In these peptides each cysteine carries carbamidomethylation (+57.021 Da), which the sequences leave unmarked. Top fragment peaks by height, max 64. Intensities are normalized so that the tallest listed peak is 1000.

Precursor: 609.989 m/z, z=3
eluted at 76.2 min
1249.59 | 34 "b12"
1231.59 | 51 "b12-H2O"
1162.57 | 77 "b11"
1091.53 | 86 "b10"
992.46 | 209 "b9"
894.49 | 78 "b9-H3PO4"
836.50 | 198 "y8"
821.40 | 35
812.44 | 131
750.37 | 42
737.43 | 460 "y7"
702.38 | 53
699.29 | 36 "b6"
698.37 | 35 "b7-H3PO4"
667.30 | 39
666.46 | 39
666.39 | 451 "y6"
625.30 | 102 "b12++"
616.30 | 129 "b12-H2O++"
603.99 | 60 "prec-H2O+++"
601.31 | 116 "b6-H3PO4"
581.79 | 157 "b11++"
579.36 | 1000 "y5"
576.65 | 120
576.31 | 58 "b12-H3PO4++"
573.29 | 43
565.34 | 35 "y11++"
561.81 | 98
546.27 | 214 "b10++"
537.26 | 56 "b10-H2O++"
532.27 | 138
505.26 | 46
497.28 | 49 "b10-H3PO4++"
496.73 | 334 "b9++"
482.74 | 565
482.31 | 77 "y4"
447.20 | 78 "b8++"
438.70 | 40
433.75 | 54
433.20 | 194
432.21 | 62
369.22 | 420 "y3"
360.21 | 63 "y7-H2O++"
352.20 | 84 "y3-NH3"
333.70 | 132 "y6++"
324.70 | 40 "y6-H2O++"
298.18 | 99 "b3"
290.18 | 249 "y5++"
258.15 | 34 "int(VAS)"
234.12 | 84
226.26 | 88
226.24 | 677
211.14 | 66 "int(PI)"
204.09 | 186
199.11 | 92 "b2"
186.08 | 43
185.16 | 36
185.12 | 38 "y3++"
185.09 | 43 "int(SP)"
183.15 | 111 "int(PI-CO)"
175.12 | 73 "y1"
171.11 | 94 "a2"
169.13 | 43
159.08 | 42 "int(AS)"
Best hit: TPVPHS(+79.97)PPVVASPIPPR - 0.98
Molecular formula: C81H131N22O24P
Calculated mass: 1826.9444 Da
Bond coverage: 11 of 16
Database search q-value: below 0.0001
Observed mass: 1826.945 Da
Residues whose order the peaks leave open: T1-P2, P4-S6

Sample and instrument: Species of origin: Arabidopsis thaliana. Cleavage enzyme: trypsin. Mass spectrometer Q Exactive, fragmentation HCD.